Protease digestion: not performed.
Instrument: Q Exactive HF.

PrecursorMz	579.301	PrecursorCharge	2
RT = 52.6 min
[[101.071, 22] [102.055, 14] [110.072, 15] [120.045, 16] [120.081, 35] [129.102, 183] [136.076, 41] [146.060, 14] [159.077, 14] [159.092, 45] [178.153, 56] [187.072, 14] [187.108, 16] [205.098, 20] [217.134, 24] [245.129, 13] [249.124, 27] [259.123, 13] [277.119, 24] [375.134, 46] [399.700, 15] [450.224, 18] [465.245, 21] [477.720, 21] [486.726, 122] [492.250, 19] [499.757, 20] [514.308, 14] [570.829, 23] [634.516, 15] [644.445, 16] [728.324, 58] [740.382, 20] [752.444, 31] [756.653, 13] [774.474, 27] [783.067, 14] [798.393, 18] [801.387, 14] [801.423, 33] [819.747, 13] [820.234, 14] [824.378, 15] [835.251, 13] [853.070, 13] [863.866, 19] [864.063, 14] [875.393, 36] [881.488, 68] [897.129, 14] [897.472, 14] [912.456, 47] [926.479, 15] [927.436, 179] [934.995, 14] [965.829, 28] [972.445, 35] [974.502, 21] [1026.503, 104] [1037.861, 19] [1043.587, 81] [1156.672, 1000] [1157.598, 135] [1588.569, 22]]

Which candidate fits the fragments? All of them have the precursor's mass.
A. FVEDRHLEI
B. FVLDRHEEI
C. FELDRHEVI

C. Matched b and y ion counts: 2 for A, 2 for B and 6 for C.

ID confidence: 0.90
Assignments:
imm E	102.055
imm H	110.072
imm F	120.081
a2	249.124
b2	277.119
b6++	399.700
b6	798.393
y7	881.488
b7	927.436
b8	1026.503
p	1157.598